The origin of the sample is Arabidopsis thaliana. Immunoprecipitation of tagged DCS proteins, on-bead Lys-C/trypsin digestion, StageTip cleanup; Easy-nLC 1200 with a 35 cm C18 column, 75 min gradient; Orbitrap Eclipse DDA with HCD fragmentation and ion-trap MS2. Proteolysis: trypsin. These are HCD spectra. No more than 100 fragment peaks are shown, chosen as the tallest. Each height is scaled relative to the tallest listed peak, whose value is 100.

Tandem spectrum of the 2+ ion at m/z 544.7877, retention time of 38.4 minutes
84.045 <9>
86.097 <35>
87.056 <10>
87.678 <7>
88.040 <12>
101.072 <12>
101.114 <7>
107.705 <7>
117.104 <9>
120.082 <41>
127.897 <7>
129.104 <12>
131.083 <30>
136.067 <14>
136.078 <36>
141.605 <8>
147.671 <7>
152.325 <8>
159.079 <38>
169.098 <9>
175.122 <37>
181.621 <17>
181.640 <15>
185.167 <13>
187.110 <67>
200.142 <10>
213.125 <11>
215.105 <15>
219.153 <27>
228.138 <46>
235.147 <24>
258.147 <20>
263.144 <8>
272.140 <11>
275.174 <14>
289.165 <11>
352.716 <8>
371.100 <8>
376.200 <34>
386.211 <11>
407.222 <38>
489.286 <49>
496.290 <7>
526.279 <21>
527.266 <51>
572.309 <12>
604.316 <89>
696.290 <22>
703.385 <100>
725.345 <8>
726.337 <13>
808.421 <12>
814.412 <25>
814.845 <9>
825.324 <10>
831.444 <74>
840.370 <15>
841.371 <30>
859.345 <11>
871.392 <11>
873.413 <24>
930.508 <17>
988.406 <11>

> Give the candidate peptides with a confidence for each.
  SAVQVDISGGR: 99%

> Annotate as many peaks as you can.
175.12 = y1; 289.17 = y3; 376.20 = y4; 489.29 = y5; 604.32 = y6; 703.39 = y7; 831.44 = y8; 930.51 = y9; 159.08 = b2; 258.15 = b3; 386.21 = b4; 272.14 = y3-NH3; 814.41 = y8-NH3; 407.22 = y8-H2O 2+; 131.08 = a2; 187.11 = int. VD-CO; 200.14 = int. VQ-CO; 215.11 = int. VD; 228.14 = int. VQ; 84.05 = imm Q-NH3; 86.10 = imm L/I; 88.04 = imm D; 101.07 = imm Q

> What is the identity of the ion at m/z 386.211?
Identity of m/z 386.211: b4 - the first 4 residues (SAVQ), charge 1+.

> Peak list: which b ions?
b2, b3 and b4.

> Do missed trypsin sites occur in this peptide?
None were missed.